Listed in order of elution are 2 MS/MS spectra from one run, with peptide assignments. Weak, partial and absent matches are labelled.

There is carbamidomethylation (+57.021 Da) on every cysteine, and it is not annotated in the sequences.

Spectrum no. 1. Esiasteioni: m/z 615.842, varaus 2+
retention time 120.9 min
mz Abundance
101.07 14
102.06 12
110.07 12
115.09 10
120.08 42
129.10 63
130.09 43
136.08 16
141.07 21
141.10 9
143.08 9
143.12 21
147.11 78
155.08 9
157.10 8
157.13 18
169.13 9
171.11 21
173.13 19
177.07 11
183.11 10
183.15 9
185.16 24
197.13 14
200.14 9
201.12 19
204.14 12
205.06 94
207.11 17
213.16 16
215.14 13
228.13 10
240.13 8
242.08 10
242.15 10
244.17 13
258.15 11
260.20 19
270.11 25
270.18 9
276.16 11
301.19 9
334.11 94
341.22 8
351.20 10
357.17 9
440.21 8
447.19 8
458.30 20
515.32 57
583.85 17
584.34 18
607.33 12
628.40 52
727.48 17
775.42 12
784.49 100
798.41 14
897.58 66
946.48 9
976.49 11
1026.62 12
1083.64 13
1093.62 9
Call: M(ox)GELGVLGPTIK [99%]
Fragment annotation:
102.06	imm E
129.10	y1-H2O+
130.09	y1-NH3+
141.07	b2-CH4SO+
143.12	internal LG-CO
147.11	y1+
155.08	internal GP
157.10	internal GV
171.11	internal LG
177.07	a2+
185.16	internal VL-CO
197.13	internal TI-H2O
205.06	b2+
213.16	internal VL
215.14	internal TI
260.20	y2+
270.11	b3-CH4SO+
270.18	internal LGV
334.11	b3+
440.21	b5-CH4SO+
447.19	b4+
458.30	y4+
515.32	y5+
607.33	precursor-NH3++
628.40	y6+
727.48	y7+
784.49	y8+
897.58	y9+
1026.62	y10+
1083.64	y11+

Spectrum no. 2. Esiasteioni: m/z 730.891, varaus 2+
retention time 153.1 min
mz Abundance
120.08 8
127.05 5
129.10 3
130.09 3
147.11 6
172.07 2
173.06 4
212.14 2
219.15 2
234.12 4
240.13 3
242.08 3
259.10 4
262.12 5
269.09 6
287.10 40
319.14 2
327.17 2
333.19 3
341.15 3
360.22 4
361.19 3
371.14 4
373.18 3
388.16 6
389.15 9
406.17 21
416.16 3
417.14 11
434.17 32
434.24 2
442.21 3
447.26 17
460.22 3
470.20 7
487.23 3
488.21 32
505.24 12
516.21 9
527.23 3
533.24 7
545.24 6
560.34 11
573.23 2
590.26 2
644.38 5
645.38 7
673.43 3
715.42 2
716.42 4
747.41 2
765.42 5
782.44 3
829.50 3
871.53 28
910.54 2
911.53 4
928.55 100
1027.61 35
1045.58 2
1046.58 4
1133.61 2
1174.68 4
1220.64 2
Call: N(deam)GNFVGPTIISNVK [60%]; NGN(deam)FVGPTIISNVK [40%]
Fragment annotation under the best match:
120.08	imm F
129.10	y1-H2O+
130.09	y1-NH3+
147.11	y1+
172.07	internal GN
173.06	b2+
234.12	internal NF-CO
259.10	a3+
262.12	internal NF
269.09	b3-H2O+
287.10	b3+
319.14	internal GNF
360.22	y3+
361.19	internal NFV
406.17	a4+
416.16	b4-H2O+
417.14	b4-NH3+
434.17	b4+
447.26	y4+
505.24	a5+
516.21	b5-NH3+
533.24	b5+
560.34	y5+
573.23	b6-NH3+
590.26	b6+
673.43	y6+
871.53	y8+
910.54	y9-H2O+
928.55	y9+
1027.61	y10+
1174.68	y11+

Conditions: The specimen is from Homo sapiens. Recorded for this sample: method: Q Exactive, LC-MS/MS. Precursor fragmentation: HCD.